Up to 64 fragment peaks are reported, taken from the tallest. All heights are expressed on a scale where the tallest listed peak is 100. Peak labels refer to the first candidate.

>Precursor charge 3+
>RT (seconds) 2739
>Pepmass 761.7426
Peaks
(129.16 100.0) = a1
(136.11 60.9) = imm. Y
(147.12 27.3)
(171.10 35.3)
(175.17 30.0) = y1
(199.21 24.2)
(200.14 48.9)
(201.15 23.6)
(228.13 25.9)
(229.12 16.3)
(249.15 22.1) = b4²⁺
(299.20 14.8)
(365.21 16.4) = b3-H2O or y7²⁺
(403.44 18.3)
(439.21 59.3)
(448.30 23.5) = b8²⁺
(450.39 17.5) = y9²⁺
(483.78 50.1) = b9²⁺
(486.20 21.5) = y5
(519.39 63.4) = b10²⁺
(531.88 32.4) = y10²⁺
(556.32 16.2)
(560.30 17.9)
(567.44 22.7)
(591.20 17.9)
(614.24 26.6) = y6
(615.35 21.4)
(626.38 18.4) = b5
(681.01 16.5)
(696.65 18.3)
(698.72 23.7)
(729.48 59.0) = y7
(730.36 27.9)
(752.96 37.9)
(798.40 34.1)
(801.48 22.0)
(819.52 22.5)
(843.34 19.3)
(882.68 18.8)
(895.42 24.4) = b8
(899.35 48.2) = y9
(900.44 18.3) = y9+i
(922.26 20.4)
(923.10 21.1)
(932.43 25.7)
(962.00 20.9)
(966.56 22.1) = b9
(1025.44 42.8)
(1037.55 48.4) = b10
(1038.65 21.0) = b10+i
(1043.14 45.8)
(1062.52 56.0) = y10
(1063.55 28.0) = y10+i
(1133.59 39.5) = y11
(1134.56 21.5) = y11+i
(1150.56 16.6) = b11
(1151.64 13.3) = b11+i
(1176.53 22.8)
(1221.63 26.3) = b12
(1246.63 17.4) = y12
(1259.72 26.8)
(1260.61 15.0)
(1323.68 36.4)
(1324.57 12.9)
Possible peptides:
* RIINEPTAAALAYGLDKGT(-18.01)GNR (prob. 0.75)
* RIINEPTAAALAYGLD(-18.01)KGTGNR (prob. 0.10)
Measured neutral mass: 2282.206 Da

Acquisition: Enzyme: trypsin. Precursors were fragmented using HCD; instrument: Orbitrap Fusion. Low-resolution MS/MS; allow 0.5 m/z on fragment masses.